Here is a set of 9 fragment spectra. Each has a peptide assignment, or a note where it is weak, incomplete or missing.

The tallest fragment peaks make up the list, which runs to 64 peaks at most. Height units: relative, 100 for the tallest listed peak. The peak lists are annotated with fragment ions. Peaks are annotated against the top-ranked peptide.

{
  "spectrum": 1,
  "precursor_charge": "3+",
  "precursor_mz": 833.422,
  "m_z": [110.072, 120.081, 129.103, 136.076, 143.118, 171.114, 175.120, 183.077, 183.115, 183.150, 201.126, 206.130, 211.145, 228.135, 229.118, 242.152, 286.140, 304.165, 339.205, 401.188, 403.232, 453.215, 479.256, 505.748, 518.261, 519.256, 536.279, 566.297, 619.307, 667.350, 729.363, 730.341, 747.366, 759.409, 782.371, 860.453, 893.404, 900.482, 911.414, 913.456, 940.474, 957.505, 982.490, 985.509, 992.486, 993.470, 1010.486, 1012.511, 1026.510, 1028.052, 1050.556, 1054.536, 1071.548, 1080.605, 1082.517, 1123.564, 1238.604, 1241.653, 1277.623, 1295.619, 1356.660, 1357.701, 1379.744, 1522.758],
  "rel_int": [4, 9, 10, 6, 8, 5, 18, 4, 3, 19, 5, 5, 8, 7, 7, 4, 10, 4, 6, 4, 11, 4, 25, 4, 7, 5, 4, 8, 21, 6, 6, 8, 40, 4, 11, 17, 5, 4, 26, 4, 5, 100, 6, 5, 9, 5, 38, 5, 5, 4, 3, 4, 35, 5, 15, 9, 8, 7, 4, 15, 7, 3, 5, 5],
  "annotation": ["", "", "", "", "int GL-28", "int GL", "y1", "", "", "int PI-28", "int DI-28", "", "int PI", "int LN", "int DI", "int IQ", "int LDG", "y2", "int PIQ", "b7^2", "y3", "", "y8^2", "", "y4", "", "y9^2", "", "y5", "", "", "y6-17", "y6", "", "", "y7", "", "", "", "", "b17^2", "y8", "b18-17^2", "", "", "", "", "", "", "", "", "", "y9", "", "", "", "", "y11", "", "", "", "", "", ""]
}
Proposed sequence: [Carbamyl]-KANDITDEVLDGLNPIQTDVER
Certainty: 35%

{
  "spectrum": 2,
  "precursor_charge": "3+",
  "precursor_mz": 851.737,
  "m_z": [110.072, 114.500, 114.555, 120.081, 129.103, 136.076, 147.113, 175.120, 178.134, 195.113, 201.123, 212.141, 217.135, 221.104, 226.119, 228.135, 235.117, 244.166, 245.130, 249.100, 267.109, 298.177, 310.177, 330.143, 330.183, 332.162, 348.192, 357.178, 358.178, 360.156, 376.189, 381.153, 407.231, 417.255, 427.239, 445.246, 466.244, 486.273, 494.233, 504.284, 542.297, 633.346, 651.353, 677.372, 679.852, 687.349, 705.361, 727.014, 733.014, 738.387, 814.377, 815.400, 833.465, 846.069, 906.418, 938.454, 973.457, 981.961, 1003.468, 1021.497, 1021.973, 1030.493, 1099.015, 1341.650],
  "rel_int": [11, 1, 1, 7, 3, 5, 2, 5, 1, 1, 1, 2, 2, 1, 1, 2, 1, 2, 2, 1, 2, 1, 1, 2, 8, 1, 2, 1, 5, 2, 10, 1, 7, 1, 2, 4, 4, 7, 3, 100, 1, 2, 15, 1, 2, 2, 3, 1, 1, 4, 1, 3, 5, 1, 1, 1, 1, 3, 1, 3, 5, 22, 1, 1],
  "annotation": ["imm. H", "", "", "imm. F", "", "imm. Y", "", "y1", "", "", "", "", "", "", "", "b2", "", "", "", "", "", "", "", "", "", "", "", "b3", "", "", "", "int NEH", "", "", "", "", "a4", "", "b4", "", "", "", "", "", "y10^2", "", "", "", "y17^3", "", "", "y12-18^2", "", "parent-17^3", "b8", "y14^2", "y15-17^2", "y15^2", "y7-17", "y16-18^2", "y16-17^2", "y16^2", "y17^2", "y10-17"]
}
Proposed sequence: LNEHPSNNW[Oxidation]SPQLSYFEYRR
Certainty: 40%

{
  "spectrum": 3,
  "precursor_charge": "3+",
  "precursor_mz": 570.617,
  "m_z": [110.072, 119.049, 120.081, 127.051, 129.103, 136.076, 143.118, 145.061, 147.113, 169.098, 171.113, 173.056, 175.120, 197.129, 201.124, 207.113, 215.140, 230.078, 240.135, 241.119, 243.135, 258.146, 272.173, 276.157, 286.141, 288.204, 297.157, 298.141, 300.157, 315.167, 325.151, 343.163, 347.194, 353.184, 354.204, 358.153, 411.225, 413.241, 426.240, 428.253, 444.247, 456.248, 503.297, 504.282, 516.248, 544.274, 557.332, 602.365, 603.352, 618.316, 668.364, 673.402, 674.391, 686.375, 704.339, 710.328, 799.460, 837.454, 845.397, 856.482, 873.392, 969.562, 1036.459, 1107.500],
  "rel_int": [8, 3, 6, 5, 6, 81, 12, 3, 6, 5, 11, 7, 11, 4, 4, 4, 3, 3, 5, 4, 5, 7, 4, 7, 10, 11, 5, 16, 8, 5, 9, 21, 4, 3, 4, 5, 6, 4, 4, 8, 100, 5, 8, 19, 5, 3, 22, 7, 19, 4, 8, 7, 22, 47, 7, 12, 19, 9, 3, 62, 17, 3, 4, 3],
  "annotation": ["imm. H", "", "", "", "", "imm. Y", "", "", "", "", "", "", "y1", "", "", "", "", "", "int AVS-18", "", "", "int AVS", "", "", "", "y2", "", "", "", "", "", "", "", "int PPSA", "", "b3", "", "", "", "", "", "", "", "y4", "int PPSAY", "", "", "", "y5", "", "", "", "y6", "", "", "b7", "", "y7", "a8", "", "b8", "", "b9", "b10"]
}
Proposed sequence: GYHPPSAYYAVSQ[Deamidated]LR
Certainty: 95%
Calculated mass: 1708.8209 Da
Bonds covered: 8 of 14
Protein: Laminin subunit beta-3 (LAMB3, Q13751)
Taxon: Homo sapiens

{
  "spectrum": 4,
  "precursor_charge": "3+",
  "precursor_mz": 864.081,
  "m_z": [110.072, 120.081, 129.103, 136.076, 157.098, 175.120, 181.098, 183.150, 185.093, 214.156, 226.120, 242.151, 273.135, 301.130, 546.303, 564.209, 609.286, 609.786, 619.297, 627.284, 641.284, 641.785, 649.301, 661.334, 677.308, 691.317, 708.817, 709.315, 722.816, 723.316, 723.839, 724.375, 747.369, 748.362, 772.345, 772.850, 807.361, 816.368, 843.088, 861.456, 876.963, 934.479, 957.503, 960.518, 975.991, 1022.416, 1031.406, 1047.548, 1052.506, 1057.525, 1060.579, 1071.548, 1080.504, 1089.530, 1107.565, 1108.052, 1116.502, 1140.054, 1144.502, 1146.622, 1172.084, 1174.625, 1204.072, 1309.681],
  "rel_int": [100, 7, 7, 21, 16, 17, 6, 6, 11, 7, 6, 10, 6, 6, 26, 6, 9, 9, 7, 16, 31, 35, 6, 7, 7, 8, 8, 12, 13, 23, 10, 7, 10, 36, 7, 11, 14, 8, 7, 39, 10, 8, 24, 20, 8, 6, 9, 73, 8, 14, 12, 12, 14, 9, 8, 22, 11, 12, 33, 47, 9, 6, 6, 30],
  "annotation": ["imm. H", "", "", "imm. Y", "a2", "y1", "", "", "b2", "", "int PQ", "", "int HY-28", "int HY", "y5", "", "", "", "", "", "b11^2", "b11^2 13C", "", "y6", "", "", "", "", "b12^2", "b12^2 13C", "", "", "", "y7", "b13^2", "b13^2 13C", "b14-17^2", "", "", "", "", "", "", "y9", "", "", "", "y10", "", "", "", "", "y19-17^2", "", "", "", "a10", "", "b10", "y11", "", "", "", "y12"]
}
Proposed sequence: SPQTYM[Oxidation]DGLLHYVSVISDNSGLR with a sodium ion in place of a proton (+21.982 Da); the site is not settled
Certainty: 90%
Protein: Laminin subunit alpha-3 (LAMA3, Q16787)
Taxon: Homo sapiens

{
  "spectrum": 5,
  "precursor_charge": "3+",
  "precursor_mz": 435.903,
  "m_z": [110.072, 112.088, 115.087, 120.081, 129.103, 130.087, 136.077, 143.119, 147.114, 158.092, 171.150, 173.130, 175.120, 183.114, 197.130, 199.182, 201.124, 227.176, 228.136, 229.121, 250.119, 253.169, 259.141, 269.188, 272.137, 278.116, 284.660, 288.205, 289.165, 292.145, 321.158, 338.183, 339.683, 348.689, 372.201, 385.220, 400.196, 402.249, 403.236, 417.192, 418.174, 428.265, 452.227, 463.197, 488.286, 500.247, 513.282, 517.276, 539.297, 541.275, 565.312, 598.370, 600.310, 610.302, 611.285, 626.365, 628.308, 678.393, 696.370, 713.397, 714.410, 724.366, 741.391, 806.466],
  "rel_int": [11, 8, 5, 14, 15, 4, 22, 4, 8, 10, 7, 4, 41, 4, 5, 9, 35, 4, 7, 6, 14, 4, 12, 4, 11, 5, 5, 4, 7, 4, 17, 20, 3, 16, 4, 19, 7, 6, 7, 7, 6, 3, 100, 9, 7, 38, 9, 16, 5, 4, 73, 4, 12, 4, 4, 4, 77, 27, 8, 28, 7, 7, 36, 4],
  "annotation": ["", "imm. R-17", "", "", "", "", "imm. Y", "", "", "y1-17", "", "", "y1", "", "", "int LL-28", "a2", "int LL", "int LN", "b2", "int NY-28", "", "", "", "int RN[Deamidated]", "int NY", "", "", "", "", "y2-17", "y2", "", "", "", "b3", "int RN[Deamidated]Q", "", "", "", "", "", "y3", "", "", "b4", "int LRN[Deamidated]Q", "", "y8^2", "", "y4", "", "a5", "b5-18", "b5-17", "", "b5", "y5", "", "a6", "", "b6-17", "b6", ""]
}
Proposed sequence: DLRN[Deamidated]QLLNYR
Certainty: 98%
Calculated mass: 1304.6837 Da
Bonds covered: 8 of 9
Protein: Laminin subunit alpha-3 (LAMA3, Q16787)
Taxon: Homo sapiens

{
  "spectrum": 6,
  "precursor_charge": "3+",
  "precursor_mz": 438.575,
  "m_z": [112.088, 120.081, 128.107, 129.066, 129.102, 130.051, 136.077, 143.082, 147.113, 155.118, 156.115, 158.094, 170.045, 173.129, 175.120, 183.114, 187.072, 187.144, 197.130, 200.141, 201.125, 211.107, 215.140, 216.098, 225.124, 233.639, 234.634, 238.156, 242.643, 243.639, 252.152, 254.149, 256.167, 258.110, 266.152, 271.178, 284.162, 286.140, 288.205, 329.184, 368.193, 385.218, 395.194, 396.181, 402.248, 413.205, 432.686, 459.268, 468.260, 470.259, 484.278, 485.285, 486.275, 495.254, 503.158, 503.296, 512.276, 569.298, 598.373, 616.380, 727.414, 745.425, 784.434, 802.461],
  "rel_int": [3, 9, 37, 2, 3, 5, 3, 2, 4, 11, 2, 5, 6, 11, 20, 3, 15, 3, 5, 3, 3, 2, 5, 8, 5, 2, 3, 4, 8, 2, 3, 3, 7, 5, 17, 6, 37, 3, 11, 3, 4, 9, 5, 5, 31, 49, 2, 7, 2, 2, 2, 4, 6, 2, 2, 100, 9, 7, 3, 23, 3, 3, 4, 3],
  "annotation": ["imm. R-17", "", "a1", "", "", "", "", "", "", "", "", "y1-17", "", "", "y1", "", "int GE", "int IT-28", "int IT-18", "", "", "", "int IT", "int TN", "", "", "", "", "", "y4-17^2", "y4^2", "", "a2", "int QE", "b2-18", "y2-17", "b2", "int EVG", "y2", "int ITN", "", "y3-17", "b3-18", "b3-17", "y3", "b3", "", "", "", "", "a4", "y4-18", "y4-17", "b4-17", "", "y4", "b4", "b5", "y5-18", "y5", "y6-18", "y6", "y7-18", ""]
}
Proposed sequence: [Acetyl]-IQEVGEITNLR
Certainty: 90%
Calculated mass: 1312.6987 Da
Bonds covered: 9 of 10
Protein: Laminin subunit beta-3 (LAMB3, Q13751)
Taxon: Homo sapiens

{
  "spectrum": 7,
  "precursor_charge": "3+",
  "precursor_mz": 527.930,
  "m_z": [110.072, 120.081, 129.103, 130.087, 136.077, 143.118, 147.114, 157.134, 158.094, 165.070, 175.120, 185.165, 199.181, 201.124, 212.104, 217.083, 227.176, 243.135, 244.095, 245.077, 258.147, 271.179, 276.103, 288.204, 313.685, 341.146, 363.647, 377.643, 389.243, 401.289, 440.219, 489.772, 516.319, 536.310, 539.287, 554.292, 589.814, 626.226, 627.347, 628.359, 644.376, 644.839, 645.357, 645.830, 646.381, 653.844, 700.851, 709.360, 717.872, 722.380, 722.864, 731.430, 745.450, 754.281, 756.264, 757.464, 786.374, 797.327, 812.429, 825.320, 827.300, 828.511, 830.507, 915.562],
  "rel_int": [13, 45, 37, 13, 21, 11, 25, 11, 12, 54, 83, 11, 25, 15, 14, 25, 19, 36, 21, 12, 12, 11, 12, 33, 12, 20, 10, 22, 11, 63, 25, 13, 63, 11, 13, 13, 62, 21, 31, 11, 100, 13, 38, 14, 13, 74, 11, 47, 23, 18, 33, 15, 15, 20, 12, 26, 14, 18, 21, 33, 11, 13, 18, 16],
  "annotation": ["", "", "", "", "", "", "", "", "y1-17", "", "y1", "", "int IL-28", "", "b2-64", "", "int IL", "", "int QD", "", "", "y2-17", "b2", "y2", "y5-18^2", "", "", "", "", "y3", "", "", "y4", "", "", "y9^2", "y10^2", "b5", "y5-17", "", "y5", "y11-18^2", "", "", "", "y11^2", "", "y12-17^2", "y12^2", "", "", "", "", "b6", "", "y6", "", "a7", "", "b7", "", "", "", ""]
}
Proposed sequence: M[Oxidation]QQAEQALQDILR plus a sodium ion in place of a proton (+21.982 Da), site not determined
Certainty: 90%
Protein: Laminin subunit gamma-2 (LAMC2, Q13753)
Taxon: Homo sapiens

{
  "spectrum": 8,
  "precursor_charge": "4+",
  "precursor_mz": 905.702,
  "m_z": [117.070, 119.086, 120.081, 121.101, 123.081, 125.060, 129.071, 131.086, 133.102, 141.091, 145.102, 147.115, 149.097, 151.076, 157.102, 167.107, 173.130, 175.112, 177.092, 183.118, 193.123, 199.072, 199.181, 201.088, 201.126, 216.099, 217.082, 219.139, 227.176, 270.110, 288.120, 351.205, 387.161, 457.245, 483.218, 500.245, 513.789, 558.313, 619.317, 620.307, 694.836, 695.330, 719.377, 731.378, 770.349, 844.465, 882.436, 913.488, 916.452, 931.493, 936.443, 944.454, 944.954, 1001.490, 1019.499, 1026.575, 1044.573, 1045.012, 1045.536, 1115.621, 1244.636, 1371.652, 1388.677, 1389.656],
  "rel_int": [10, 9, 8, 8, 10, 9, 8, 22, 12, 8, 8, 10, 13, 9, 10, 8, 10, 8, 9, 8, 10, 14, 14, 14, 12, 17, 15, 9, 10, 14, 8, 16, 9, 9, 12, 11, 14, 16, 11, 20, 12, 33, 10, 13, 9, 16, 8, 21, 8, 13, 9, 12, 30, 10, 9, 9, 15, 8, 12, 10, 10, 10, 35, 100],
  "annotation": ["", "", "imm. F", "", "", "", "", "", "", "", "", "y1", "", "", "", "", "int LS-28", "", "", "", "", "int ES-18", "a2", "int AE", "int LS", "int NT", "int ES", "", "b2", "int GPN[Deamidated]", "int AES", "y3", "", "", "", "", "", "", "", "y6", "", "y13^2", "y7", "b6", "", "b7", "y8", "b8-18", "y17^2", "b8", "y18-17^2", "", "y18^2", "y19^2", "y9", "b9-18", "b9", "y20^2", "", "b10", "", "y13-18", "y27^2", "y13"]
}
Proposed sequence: LITQM[Oxidation]QLSLAESEASLGNTNIPASDHYVGPN[Deamidated]GFK
Certainty: 95%
Calculated mass: 3618.7512 Da
Bonds covered: 17 of 33
Protein: Laminin subunit gamma-2 (LAMC2, Q13753)
Taxon: Homo sapiens

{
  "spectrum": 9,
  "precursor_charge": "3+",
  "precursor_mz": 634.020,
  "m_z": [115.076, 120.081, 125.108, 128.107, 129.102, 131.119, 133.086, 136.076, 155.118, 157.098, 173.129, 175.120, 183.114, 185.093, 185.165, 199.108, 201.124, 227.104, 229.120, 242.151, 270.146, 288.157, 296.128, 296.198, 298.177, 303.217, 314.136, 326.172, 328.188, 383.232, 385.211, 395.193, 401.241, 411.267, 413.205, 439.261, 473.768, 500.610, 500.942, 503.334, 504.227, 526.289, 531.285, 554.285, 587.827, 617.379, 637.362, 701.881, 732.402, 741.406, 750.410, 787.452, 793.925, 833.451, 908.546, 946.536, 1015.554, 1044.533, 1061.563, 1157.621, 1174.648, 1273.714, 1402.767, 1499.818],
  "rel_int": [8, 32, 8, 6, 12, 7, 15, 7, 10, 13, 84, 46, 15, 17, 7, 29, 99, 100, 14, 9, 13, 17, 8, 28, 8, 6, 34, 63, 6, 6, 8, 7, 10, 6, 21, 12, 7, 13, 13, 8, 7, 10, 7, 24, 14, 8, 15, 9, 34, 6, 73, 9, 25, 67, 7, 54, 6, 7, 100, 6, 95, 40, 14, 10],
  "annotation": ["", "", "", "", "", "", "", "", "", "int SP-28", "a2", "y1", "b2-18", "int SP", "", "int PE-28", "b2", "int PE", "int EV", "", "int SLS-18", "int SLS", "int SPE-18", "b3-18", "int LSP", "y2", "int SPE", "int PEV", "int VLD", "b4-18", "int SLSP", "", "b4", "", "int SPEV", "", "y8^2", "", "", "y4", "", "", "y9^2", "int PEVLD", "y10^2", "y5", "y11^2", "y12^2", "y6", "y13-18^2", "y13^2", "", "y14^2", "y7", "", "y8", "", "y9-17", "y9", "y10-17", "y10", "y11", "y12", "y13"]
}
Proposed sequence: LSLSPEVLDLTS[Formyl]NSLKR
Certainty: 90%
Calculated mass: 1899.0313 Da
Bonds covered: 14 of 16
Protein: Laminin subunit alpha-3 (LAMA3, Q16787)
Taxon: Homo sapiens

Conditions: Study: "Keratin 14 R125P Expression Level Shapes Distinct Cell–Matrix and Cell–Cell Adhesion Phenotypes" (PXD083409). Sample origin: Homo sapiens. Digestion protease: trypsin. The mass spectrometer used for acquisition was Q Exactive HF.